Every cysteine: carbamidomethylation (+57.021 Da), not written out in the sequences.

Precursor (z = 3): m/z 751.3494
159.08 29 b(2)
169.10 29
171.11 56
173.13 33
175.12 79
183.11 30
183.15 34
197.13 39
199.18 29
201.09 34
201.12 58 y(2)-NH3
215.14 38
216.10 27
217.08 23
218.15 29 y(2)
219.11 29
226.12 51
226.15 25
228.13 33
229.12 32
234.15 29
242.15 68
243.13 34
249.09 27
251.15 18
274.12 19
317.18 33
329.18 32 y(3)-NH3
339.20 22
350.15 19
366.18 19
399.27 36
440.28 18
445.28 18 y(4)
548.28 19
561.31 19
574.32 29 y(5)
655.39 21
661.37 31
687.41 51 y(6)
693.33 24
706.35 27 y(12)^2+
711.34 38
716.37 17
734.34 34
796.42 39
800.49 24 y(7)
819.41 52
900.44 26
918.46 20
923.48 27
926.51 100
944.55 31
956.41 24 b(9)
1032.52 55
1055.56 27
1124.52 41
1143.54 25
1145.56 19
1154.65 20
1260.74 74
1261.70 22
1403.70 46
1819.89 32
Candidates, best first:
- SASEVTHEDYM(ox)DAILEVQAK	0.90
Modifications: oxidation on M11
Chemical formula: C95H150N24O37S
Calculated mass: 2251.0314 Da
Precursor error: -2.3 ppm
Backbone bonds with an ion: 8 of 19
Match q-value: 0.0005
Stretches of unproven order: S1-A2, S3-E8, Y10-A13, V17-Q18, A19-K20

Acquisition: Source organism: Schistosoma mansoni. Sample conditions: material: male head; time: adult, 45 days after mouse infection; sex: male. Proteins were cut into peptides with trypsin.